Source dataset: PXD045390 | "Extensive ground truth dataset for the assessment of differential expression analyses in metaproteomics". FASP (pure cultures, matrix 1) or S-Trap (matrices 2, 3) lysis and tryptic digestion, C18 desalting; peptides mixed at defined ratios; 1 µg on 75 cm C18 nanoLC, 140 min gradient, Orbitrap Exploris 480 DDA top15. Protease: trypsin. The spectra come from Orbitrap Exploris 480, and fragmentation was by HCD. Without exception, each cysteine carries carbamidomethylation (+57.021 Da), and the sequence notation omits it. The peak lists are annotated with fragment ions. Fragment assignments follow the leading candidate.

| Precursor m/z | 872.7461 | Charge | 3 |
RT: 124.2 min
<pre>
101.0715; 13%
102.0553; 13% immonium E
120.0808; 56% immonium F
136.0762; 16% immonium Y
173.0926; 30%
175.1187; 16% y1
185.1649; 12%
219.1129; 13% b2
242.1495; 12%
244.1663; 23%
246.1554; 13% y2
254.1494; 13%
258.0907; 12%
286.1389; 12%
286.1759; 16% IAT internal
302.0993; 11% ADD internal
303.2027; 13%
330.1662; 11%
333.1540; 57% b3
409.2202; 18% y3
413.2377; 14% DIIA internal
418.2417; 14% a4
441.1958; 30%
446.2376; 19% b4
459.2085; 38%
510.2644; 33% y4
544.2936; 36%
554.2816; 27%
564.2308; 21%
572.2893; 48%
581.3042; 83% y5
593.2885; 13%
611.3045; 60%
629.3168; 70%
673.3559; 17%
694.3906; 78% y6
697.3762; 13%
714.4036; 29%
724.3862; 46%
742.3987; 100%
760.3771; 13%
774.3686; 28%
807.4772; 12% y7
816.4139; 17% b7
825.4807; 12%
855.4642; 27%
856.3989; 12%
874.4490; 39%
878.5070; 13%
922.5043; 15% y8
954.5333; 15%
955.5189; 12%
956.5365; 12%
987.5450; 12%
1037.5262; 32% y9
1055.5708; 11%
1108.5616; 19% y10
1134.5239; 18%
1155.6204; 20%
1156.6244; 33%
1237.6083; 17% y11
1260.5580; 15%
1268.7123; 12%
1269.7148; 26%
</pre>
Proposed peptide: AFNLPCIETEGFEADDIIATYAR
Assignment confidence: 99%
Competing matches: -
Modifications: only the fixed ones; Chemical formula: C116H174N28O39S; Calculated monoisotopic mass: 2615.2214 Da; Mass error: -1.9 ppm; Neutral mass: 2615.216 Da